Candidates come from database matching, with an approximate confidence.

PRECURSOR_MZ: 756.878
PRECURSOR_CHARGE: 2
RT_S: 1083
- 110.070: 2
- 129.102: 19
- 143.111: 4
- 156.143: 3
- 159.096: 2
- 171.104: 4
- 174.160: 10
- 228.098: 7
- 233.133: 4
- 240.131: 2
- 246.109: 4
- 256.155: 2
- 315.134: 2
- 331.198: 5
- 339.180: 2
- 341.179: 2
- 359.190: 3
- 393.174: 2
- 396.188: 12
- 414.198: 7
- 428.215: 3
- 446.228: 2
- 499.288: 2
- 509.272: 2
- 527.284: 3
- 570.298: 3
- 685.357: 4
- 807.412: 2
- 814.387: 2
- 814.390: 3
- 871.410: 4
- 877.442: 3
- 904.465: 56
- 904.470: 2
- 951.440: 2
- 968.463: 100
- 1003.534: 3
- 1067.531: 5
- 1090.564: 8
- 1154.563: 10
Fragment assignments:
- 570.298: y6
- 814.387: y8 +PM[Oxidation]
- 871.410: y9 +G
- 968.463: y10 +P
- 1067.531: y11 +V
- 1154.563: y12 +S
- 246.109: b3 +STG
- 359.190: b4 +I
- 446.228: b5 +S
- 807.412: y9-CH4SO
- 904.465: y10-CH4SO
- 951.440: y10-NH3
- 1003.534: y11-CH4SO
- 1090.564: y12-CH4SO
- 228.098: b3-H2O
- 341.179: b4-H2O
- 428.215: b5-H2O
- 527.284: b6-H2O
- 331.198: a4
Best hit: STGISVPGPM[Oxidation]GPSGPR
Reliability: 0.90
Elemental formula: C63H105N19O22S
Intensity explained: 71%
Bonds covered: 7 of 15
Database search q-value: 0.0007
Measured neutral mass: 1511.741 Da

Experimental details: The digest was prepared with trypsin.